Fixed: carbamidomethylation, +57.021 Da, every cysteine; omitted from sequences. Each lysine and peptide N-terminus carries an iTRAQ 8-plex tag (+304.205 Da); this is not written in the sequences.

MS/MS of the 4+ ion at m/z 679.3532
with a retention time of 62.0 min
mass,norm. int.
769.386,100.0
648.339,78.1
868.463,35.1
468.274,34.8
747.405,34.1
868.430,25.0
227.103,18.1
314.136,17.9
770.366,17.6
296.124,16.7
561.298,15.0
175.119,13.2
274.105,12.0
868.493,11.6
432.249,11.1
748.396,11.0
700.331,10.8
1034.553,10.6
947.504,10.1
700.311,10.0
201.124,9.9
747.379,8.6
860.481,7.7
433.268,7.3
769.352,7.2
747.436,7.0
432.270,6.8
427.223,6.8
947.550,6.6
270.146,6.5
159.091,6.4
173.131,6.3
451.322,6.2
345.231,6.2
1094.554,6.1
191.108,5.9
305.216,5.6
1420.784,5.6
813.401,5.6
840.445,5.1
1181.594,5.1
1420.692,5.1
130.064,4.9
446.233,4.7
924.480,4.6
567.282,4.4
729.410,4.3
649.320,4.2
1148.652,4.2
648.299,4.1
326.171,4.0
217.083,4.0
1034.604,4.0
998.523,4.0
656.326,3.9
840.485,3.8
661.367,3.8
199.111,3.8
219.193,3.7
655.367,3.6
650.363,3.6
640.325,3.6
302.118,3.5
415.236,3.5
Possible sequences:
#1 YWDVPESISADLSSLVSESGIR 0.99
Mods: only the fixed ones | Theoretical neutral mass: 2713.3753 Da | Matched intensity: 66% | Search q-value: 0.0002 | Observed mass: 2713.384 Da
Peak assignments:
175.119 → y1
345.231 → y3
432.249 → y4
561.298 → y5
648.339 → y6
747.405 → y7
860.481 → y8
947.504 → y9
1034.553 → y10
468.274 → b1
769.386 → b3
868.463 → b4
1094.554 → b6
1181.594 → b7
415.236 → y4-17
173.131 → internal-SI-28
201.124 → internal-SI
217.083 → internal-ES
227.103 → internal-PE
274.105 → internal-SAD
296.124 → internal-PES-18
314.136 → internal-PES
326.171 → internal-VPE
427.223 → internal-PESI
159.091 → W immonium
305.216 → cleaved tag

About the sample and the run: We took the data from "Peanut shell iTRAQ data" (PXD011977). The sample was prepared from Arachis hypogaea. Sample conditions: run type: fraction series; material: shell; extract: high-pH reversed-phase peptide fraction; itraq channels: mixed treatment conditions. The protease used was trypsin. MS instrument: TripleTOF 5600.